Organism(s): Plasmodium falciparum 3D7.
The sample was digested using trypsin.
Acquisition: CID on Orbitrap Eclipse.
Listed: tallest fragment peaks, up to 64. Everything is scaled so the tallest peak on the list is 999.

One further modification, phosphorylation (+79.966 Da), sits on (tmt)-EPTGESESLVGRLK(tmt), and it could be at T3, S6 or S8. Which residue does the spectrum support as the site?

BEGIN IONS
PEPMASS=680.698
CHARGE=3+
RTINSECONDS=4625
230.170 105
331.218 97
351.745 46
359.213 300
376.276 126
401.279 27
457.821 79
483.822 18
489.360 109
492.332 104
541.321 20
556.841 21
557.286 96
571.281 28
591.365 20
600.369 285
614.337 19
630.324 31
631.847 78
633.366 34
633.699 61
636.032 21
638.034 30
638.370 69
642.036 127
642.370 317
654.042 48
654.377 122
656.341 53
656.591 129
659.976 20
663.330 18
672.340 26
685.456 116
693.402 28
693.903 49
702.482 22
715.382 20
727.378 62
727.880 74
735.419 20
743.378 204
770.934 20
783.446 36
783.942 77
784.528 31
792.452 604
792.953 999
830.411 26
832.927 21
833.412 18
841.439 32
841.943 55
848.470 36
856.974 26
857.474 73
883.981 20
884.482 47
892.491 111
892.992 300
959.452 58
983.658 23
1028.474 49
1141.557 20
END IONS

Ion evidence (y7++ at 541.321, b6+ at 830.411 and b7+ at 959.452) fits S8, not S6. A modification at S8 accounts for b5+ at 743.378, b6+ at 830.411 and b7+ at 959.452, whereas one at T3 does not. The answer is S8, corresponding to (tmt)-EPTGESES(ph)LVGRLK(tmt).

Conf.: firm
Fragment annotation:
376.28  y1+
489.36  y2+
702.48  y4+
351.75  y4++
401.28  y5++
457.82  y6++
541.32  y7++
841.44  y13++
359.21  b1+
614.34  b4+
743.38  b5+
830.41  b6+
959.45  b7+
685.46  y4-NH3+
784.53  y5-NH3+
983.66  y7-H3PO4+
492.33  y7-H3PO4++
600.37  y9-H3PO4++
693.40  y11-H3PO4++
792.45  y13-H3PO4++
832.93  y13-NH3++
1028.47  b8-H3PO4+
1141.56  b9-H3PO4+
727.38  b12-H3PO4++
331.22  a1+
715.38  a5+
230.17  intact tag
727.88  b12-H3PO4++ isotope
792.95  y13-H3PO4++ isotope
841.94  y13++ isotope